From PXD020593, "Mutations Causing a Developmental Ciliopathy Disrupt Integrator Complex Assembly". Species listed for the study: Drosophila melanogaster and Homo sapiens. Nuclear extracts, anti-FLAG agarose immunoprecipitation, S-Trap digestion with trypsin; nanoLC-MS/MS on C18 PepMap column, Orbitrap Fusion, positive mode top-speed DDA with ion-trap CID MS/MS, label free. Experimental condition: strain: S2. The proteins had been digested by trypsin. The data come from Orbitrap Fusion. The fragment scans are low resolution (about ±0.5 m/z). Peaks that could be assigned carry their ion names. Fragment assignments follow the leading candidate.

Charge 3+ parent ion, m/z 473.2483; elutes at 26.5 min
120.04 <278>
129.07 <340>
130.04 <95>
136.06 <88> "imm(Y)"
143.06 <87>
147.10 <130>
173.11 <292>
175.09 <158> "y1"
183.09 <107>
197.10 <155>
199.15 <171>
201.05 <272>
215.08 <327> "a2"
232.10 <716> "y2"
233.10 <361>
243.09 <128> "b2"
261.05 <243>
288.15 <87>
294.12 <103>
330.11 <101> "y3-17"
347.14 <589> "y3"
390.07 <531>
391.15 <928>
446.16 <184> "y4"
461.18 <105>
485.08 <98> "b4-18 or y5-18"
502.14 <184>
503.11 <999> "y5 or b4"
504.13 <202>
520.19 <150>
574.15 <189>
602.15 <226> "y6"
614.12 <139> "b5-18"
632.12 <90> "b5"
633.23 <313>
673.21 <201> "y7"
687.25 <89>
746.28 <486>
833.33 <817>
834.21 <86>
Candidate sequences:
- ELPYEIAVGVN(deam)GR, probability 98%
Modified residues: deamidation on N11; Formula: C63H100N16O21; Theoretical neutral mass: 1416.7249 Da; Error: -1.3 ppm; Explained intensity: 37%; Bonds covered: 8 of 12; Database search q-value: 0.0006; Source protein: Exosome complex component RRP40 (Rrp40, Q8IPX7); Residues: 178-190; Order not shown by the fragments: E1-L2, P3-E5, V8-G9